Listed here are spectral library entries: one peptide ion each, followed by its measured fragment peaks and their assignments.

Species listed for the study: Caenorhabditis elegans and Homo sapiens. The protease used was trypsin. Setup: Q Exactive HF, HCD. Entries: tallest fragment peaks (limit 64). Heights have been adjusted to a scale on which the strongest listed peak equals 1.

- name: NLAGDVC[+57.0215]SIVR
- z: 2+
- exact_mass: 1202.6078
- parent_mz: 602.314
peak_mz,Int.,ion
200.140,1.000,a2
86.097,0.608,imm(L/I)
976.490,0.582,y9
228.135,0.425,b2
905.454,0.389,y8
672.405,0.328,
175.120,0.250,y1
280.166,0.247,
733.408,0.226,y6
183.113,0.219,internal-SI-H2O
476.284,0.209,
120.081,0.189,
882.544,0.181,
388.255,0.174,
559.321,0.168,
147.113,0.168,
634.335,0.156,y5
136.076,0.141,
130.086,0.137,
129.102,0.135,
240.135,0.119,
155.118,0.117,
155.082,0.114,
211.107,0.111,b2-NH3
299.173,0.110,b3
183.149,0.107,
84.082,0.104,
110.072,0.103,
343.162,0.090,internal-AGDV
224.104,0.084,
88.040,0.082,imm(D)
101.072,0.080,
143.118,0.080,
252.170,0.077,
1099.550,0.074,
322.080,0.070,
140.011,0.070,
141.102,0.068,
167.082,0.068,
211.144,0.066,
102.055,0.065,
272.172,0.065,
84.045,0.065,
201.123,0.065,internal-SI
127.086,0.063,
244.092,0.060,internal-AGD
294.085,0.060,
255.145,0.059,
187.144,0.058,
357.177,0.058,internal-LAGD
187.108,0.058,
260.197,0.058,
848.429,0.056,y7
474.303,0.055,y4
216.098,0.054,
428.250,0.054,
785.485,0.053,
197.128,0.053,
340.148,0.052,
281.162,0.049,b3-H2O
218.059,0.048,
282.145,0.048,b3-NH3
226.119,0.047,
171.112,0.046,
$$$$
Probability correct: 99%

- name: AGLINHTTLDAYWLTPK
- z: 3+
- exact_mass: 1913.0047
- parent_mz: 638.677
peak_mz,Int.,ion
244.165,1.000,y2
136.076,0.790,imm(Y)
159.092,0.553,imm(W)
147.113,0.525,y1
157.134,0.511,
185.129,0.469,
345.214,0.422,y3
567.289,0.344,
962.521,0.327,
175.119,0.307,
644.381,0.303,y5
197.128,0.281,
494.262,0.271,
201.123,0.270,
814.446,0.261,
680.372,0.237,
1091.561,0.219,
155.082,0.206,
242.151,0.203,b3
758.422,0.198,
173.092,0.198,
215.139,0.194,
183.150,0.193,
751.413,0.190,
229.117,0.187,
792.411,0.186,
300.155,0.177,internal-LDA
600.300,0.176,
187.071,0.173,
757.430,0.159,
159.077,0.157,
226.154,0.157,y2-H2O
252.109,0.157,
807.432,0.156,y6
226.118,0.155,
961.517,0.152,
145.097,0.150,
937.470,0.149,
693.336,0.148,
550.272,0.147,
1036.545,0.139,b10
578.310,0.139,
169.133,0.134,
200.103,0.134,
314.172,0.129,
173.128,0.128,
993.507,0.128,y8
1107.579,0.126,b11
199.180,0.124,
458.297,0.123,y4
350.145,0.123,
813.441,0.123,
171.112,0.122,
301.187,0.122,
691.390,0.116,
877.458,0.115,
305.182,0.114,
466.241,0.113,internal-INHT
905.477,0.111,
559.282,0.111,
440.286,0.110,y4-H2O
395.203,0.108,
243.134,0.108,
790.418,0.108,b8-H2O
$$$$
Probability correct: 99%

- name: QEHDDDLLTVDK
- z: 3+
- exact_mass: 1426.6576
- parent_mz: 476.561
peak_mz,Int.,ion
136.076,1.000,
147.113,0.612,y1
129.102,0.604,y1-H2O
263.139,0.556,
223.108,0.507,
262.140,0.472,y2
110.072,0.409,imm(H)
120.081,0.363,
462.257,0.336,y4
130.087,0.294,y1-NH3
175.119,0.290,
723.226,0.261,b6-NH3
169.134,0.227,
173.129,0.224,
201.124,0.222,
102.056,0.164,imm(E)
783.344,0.159,
101.072,0.151,a1
226.118,0.141,
361.209,0.135,y3
141.103,0.134,
440.701,0.125,
197.129,0.125,
722.251,0.118,
215.139,0.115,
157.134,0.114,
435.232,0.110,
575.341,0.107,y5
185.092,0.106,
201.087,0.098,
141.066,0.093,
230.080,0.091,
258.145,0.090,
159.076,0.089,
483.147,0.087,internal-HDDD
249.160,0.087,
169.097,0.086,
361.623,0.086,b6-H2O++
433.219,0.082,
629.338,0.081,
213.087,0.081,
187.144,0.081,
143.118,0.080,
115.087,0.079,
244.130,0.079,y2-H2O
608.194,0.074,b5-NH3
187.108,0.072,
212.104,0.072,
668.321,0.070,
185.129,0.070,
171.113,0.070,
214.119,0.069,
157.097,0.069,
740.249,0.068,b6
836.309,0.068,b7-NH3
207.113,0.066,
276.156,0.065,
853.330,0.063,b7
112.087,0.062,
128.071,0.062,
183.113,0.061,
677.330,0.060,
244.166,0.058,
178.087,0.057,
$$$$
Probability correct: 99%